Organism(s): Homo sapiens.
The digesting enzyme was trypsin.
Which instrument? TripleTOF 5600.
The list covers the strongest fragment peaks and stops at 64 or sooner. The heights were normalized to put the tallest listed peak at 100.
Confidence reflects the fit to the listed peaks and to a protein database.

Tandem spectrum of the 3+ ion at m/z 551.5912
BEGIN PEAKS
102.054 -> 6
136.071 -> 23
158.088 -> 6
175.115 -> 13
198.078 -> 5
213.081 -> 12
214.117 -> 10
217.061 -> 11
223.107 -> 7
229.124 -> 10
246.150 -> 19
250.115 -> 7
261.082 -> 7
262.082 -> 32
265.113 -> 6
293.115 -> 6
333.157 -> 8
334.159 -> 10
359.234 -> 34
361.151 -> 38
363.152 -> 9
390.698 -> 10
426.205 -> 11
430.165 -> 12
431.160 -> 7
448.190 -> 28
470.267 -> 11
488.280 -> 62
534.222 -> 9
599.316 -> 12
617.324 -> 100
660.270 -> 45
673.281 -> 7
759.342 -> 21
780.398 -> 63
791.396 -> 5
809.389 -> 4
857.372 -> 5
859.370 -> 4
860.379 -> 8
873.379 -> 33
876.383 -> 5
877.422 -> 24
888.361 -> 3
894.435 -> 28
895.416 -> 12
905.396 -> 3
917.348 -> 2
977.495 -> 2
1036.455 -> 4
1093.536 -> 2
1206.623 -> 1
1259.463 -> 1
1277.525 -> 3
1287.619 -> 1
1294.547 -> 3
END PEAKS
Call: M[+15.9949]NVSPDVNYEELAR
ID confidence: almost certain
Modifications: oxidation on M1 | Molecular formula: C69H109N19O26S | Precursor error: +0.4 ppm | From protein: 26S proteasome regulatory subunit 6A (PSMC3, P17980) | Residues: 373-386 | Neutral mass: 1651.752 Da
Fragment assignments: 359.234 y3 +LAR | 488.280 y4 +E | 617.324 y5 +E | 780.398 y6 +Y | 390.698 y6^2+ | 894.435 y7 +N | 262.082 b2 +M[+15.9949]N | 361.151 b3 +V | 448.190 b4 +S | 660.270 b6 +PD | 759.342 b7 +V | 873.379 b8 +N | 1036.455 b9 +Y | 1294.547 b11 +EE | 470.267 y4-H2O | 599.316 y5-H2O | 877.422 y7-NH3 | 431.160 b4-NH3 | 333.157 a3 | 293.115 internal YE | 102.054 imm(E)